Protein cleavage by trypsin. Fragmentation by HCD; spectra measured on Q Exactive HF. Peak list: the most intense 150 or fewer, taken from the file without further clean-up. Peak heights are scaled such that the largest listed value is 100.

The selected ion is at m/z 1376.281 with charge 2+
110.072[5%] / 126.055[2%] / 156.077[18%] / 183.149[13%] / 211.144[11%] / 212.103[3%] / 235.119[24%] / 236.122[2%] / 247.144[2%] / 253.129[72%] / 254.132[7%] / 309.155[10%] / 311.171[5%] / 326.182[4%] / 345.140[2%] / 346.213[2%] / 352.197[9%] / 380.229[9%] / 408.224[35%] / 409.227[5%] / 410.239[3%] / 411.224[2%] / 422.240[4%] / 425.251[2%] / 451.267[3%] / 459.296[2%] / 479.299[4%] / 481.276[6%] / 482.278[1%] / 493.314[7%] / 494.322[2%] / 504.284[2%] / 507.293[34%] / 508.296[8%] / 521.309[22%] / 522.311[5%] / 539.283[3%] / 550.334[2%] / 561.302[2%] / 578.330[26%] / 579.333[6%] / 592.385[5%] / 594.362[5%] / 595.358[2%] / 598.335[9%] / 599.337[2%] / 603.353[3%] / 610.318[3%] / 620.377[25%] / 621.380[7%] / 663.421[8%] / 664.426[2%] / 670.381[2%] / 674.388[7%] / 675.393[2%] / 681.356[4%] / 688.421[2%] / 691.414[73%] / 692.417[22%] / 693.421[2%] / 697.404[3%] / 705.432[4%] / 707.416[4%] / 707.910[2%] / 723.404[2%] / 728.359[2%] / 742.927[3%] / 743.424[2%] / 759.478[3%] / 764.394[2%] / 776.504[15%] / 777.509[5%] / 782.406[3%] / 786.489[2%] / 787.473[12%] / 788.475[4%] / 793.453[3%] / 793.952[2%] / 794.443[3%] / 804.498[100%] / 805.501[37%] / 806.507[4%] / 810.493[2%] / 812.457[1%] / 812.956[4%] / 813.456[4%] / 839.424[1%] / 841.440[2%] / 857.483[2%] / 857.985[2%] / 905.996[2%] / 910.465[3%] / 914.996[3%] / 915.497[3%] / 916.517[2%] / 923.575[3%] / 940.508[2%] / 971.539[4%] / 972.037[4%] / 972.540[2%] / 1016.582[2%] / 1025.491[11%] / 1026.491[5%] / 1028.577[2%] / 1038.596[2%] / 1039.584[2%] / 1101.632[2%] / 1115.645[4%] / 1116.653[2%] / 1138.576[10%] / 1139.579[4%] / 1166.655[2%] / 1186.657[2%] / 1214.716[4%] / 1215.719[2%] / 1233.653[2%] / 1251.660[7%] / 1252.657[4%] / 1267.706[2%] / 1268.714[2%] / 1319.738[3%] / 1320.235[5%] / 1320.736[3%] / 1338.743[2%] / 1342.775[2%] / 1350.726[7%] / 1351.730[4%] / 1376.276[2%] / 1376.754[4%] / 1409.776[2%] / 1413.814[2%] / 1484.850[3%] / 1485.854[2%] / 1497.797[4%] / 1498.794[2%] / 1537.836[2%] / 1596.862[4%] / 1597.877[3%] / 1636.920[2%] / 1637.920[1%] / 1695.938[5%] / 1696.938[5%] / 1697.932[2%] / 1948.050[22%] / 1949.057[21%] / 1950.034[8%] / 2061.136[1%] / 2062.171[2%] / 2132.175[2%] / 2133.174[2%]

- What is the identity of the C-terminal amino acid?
  Residue: histidine (H).

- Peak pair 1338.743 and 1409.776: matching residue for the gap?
  It works out to 71.033, which fits alanine (A) (residue mass 71.037).

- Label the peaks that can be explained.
  156.077 y1, 253.129 y2, 352.197 y3, 451.267 y4, 598.335 y5, 697.404 y6, 810.493 y7, 923.575 y8, 1038.596 y9, 1166.655 y11, 1267.706 y12, 1338.743 y13, 1409.776 y14, 1537.836 y15, 1636.920 y16, 1948.050 y19, 2061.136 y20, 2132.175 y21, 1319.738 y26^2, 211.144 b2, 422.240 b4, 521.309 b5, 620.377 b6, 691.414 b7, 804.498 b8, 1016.582 b10, 1115.645 b11, 1214.716 b12, 1342.775 b13, 1413.814 b14, 1484.850 b15, 235.119 y2-H2O, 504.284 b5-NH3, 603.353 b6-NH3, 674.388 b7-NH3, 786.489 b8-H2O, 787.473 b8-NH3, 1695.938 b18-H2O, 183.149 a2, 493.314 a5, 592.385 a6, 663.421 a7, 776.504 a8, 1376.276 parent^2, 212.103 int PN, 247.144 int VF, 309.155 int PPN, 311.171 int PNV, 345.140 int TGAD, 346.213 int VFV, 408.224 int PPNV, 410.239 int PNVV, 411.224 int PDVV, 459.296 int LVFV, 481.276 int PNVVA, 507.293 int PPNVV, 539.283 int PDVVQ, 578.330 int PPNVVA, 594.362 int PNVVAI, 610.318 int PDVVQA, 110.072 immonium H, 236.122 y2-H2O+i, 254.132 y2+i, 409.227 int PPNV+i, 482.278 int PNVVA+i, 508.296 int PPNVV+i, 522.311 b5+i, 579.333 int PPNVVA+i, 599.337 y5+i, 621.380 b6+i, 664.426 a7+i, 675.393 b7-NH3+i, 692.417 b7+i, 693.421 b7+2i, 777.509 a8+i, 788.475 b8-NH3+i, 805.501 b8+i, 806.507 b8+2i, 1116.653 b11+i, 1215.719 b12+i, 1268.714 y12+i, 1320.235 y26^2+i, 1320.736 y26^2+2i, 1485.854 b15+i, 1637.920 y16+i, 1696.938 b18-H2O+i, 1697.932 b18-H2O+2i, 1949.057 y19+i, 2133.174 y21+i

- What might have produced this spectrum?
  LPPNVVAIPDVVQAATGADILVFVVPH (99%)